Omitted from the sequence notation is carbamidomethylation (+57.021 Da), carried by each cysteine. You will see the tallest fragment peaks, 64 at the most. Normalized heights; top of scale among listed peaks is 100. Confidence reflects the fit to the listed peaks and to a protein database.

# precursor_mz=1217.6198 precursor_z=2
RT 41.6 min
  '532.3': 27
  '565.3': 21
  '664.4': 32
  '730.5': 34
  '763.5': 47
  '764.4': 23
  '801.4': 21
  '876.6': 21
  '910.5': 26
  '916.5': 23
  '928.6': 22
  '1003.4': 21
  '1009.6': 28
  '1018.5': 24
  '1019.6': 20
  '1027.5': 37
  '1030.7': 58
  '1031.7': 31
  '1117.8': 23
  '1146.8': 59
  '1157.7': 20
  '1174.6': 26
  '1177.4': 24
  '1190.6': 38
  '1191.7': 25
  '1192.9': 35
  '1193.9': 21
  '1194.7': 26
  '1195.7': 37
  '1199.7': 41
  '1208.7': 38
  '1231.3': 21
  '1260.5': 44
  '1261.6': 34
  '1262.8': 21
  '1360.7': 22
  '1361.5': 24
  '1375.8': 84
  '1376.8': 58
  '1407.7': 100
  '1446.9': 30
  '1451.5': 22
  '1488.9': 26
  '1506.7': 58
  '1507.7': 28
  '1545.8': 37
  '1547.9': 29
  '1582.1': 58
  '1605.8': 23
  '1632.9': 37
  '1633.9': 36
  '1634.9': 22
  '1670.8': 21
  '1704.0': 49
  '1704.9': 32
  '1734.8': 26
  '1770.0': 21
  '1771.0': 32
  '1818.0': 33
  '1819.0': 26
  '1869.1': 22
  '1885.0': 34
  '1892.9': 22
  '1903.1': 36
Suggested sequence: LSEVLGTEVVFNDDGEVVGQVTK
Match probability: 99%
Mods: none
Error: -1.0 ppm
Intensity explained: 38%
Protein match: Phosphoglycerate kinase (pgk, A0ABT5URA6)
Neutral mass: 2433.225 Da
Peak labels:
  532.3 y5
  730.5 y7 +VV
  916.5 y9 +GE
  1146.8 y11 +DD
  1260.5 y12 +N
  1407.7 y13 +F
  1506.7 y14 +V
  1605.8 y15 +V
  1734.8 y16 +E
  1892.9 y18 +GT
  1003.4 y19++ +L
  1117.8 y21++ +EV
  928.6 b9
  1027.5 b10 +V
  1174.6 b11 +F
  1903.1 b18
  910.5 b9-H2O
  1009.6 b10-H2O
  1885.0 b18-H2O
  801.4 a8
  1208.7 precursor-H2O++
  1261.6 y12 iso1
  1507.7 y14 iso1

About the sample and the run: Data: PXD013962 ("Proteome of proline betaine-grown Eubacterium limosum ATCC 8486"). The biological material was derived from Eubacterium limosum. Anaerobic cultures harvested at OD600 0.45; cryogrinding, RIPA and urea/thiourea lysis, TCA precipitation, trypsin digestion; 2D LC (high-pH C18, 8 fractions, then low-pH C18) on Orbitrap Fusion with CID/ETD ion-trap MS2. Sample conditions: strain: ATCC 8486; material: cells; medium: defined medium with 50 mM proline betaine; treatment: growth substrate proline betaine. The peptides result from digestion with trypsin. Spectrometer: Orbitrap Fusion. Fragment tolerance: 0.5 m/z.